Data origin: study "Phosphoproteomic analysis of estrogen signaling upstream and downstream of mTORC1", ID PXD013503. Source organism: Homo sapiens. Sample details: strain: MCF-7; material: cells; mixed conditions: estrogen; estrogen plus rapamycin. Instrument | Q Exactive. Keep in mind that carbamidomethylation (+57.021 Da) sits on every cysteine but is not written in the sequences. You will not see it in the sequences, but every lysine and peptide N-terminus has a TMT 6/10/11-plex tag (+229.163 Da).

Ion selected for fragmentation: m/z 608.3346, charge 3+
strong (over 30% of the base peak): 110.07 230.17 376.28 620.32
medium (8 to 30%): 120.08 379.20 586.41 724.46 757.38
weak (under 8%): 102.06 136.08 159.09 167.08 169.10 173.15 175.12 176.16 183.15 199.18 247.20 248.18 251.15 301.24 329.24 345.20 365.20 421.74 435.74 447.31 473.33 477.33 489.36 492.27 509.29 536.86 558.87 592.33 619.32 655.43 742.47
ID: DFQHLISS(ph)PLK
Estimated confidence: probable, 90%
Next best: DFQHLIS(ph)SPLK (unlikely, 5%)
Same sequence; the site is what is uncertain.
Mods: phosphorylation on S8; Formula: C75[13C]8H134N17[15N]2O24P; Monoisotopic mass: 1821.9796 Da; Matched intensity: 78%; Protein match: Transcription termination factor 1 (TTF1, Q15361); Observed mass: 1821.982 Da; Order not shown by the fragments: I6-S8
Interpreted peaks for the leading candidate:
110.07 → imm. H
620.32 → b3
376.28 → y1
230.17 → whole tag
586.41 → y3
379.20 → b4^2
120.08 → imm. F
757.38 → b4
489.36 → y2
492.27 → b2
742.47 → y5-H3PO4
655.43 → y4-H3PO4
345.20 → b1
435.74 → b5^2
592.33 → a3
251.15 → internal-HL